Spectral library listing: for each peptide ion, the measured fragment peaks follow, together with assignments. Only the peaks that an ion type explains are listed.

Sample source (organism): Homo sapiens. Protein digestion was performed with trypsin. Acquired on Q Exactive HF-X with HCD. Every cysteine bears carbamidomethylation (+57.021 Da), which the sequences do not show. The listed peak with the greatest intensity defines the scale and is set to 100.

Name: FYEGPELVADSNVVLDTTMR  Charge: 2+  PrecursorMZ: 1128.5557
120.08 16% Imm-F
136.08 20% Imm-Y
155.08 9% internal GP
175.12 17% y1
227.10 32% internal PE
243.14 6% internal EL
283.14 54% a2
293.11 8% internal YE
306.16 7% y2
311.14 32% b2
340.19 34% internal PEL
350.14 10% internal YEG
397.21 17% internal GPEL
407.21 10% y3
413.17 7% internal EGPE
439.26 11% internal PELV
440.18 6% b3
497.20 7% b4
508.25 64% y4
623.28 27% y5
625.32 10% internal PELVAD
705.29 7% b6-H2O
723.30 7% b6
736.37 41% y6
835.43 35% y7
880.45 6% y16^2
934.50 11% y8
1048.54 12% y9
1135.58 33% y10
1250.61 43% y11
1321.65 100% y12
1420.72 55% y13
Conf.: firm